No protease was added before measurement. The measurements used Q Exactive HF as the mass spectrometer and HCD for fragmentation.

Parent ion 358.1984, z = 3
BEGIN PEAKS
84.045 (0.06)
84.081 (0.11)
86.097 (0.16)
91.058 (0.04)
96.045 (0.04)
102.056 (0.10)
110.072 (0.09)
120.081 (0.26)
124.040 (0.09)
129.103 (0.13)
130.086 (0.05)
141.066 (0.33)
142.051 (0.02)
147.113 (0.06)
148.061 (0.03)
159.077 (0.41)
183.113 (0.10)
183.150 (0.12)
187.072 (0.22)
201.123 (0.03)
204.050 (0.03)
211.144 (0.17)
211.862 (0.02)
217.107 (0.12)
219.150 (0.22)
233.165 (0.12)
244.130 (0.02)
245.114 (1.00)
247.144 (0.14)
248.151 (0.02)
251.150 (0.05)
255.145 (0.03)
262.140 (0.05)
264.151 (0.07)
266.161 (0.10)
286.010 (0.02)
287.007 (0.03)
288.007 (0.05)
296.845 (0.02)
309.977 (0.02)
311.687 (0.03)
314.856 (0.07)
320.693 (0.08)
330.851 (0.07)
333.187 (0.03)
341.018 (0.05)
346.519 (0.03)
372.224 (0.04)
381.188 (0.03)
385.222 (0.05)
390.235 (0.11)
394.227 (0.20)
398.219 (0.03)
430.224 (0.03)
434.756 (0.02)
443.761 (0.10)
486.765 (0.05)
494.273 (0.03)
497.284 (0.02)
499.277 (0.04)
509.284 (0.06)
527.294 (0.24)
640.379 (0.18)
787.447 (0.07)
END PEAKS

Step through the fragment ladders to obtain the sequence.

Given a precursor m/z of 358.1984 and a charge of 3+, the neutral mass equals 1071.573 Da.

With water plus a proton (19.018) as the starting point, the y ladder from the C-terminus reads:
y1 147.113: +128.095 = K
y2 262.140: +115.027 = D
y3 390.235: +128.095 = K
y4 527.294: +137.059 = H
y5 640.379: +113.085 = L/I
y6 787.447: +147.068 = F
Mass difference, last y ion to MH+: 285.13 = a gap that could be E + R, or V + W

Together the steps give [285.13 Da]FLHKDK, with each open stretch written as its mass. Read L as L or I.

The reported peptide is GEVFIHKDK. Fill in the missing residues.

GEV weighs 285.132, for the gap of 285.13.
The whole peptide comes to 1071.571 Da, against 1071.573 measured.

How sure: confident
What each peak is:
- 84.045: Imm-E-H2O
- 84.081: Imm-K-NH3
- 86.097: Imm-L/I
- 102.056: Imm-E
- 110.072: Imm-H
- 120.081: Imm-F
- 129.103: y1-H2O
- 130.086: y1-NH3
- 147.113: y1
- 159.077: a2
- 187.072: b2
- 219.150: internal VF-CO
- 244.130: y2-H2O
- 245.114: y2-NH3
- 247.144: internal VF
- 251.150: internal IH
- 255.145: y4-H2O^2
- 262.140: y2
- 264.151: y4^2
- 266.161: internal HK
- 311.687: y5-H2O^2
- 320.693: y5^2
- 372.224: y3-H2O
- 381.188: internal HKD
- 385.222: y6-H2O^2
- 390.235: y3
- 394.227: y6^2
- 398.219: internal FIH
- 434.756: y7-H2O^2
- 443.761: y7^2
- 494.273: internal IHKD
- 497.284: internal VFIH
- 499.277: y8-H2O^2
- 509.284: y4-H2O
- 527.294: y4
- 640.379: y5
- 787.447: y6